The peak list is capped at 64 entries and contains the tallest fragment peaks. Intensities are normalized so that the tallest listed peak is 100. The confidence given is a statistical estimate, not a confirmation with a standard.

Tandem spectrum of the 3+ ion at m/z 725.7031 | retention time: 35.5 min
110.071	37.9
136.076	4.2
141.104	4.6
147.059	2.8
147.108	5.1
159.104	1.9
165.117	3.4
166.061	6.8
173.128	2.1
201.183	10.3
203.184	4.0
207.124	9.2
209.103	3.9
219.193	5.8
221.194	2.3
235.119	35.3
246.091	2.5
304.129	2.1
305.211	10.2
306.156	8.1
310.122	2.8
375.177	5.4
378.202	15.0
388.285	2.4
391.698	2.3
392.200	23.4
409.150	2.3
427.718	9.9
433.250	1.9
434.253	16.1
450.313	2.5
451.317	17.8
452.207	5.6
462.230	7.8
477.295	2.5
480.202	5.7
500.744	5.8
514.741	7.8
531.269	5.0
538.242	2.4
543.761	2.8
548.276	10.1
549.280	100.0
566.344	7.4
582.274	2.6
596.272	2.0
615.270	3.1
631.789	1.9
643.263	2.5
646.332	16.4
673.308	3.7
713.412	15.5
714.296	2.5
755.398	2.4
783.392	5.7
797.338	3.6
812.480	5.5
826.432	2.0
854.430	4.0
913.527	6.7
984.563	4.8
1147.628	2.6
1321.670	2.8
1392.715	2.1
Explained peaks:
110.071,imm. H
136.076,imm. Y
207.124,internal-PH-CO
209.103,internal-HA
235.119,internal-PH
246.091,internal-AC[Propionamide]
305.211,cleaved tag
306.156,internal-PHA
392.200,b4++
409.150,internal-AC[Propionamide]Y
427.718,b5++
434.253,b1
451.317,y1
480.202,internal-PHAC[Propionamide]
514.741,b6++
531.269,b2-H2O
549.280,b2
566.344,y2
596.272,b7++
631.789,b8++
643.263,internal-PHAC[Propionamide]Y
646.332,b3
673.308,b9-H2O++
713.412,y3
714.296,internal-PHAC[Propionamide]YA
755.398,a4
783.392,b4
812.480,y4
826.432,a5
854.430,b5
913.527,y5
984.563,y6
1147.628,y7
1321.670,y8
1392.715,y9
Peptide matches: {"[iTRAQ8plex]-EDPHAC[Propionamide]YATVFDK[iTRAQ8plex]": "90%"}
Calculated mass: 2174.0928 Da; Backbone bonds with an ion: 12 of 12; Order not fixed by the main ion series: none

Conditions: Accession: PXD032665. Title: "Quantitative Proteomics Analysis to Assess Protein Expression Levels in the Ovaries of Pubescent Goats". Sampled organism(s): Capra hircus. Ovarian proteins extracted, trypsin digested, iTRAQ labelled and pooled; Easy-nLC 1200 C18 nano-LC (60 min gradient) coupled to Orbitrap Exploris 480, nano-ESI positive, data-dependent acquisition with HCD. Experimental condition: strain: Anhui white goat; material: ovary; itraq mix: prepubertal and pubertal ovaries. The digesting enzyme was trypsin.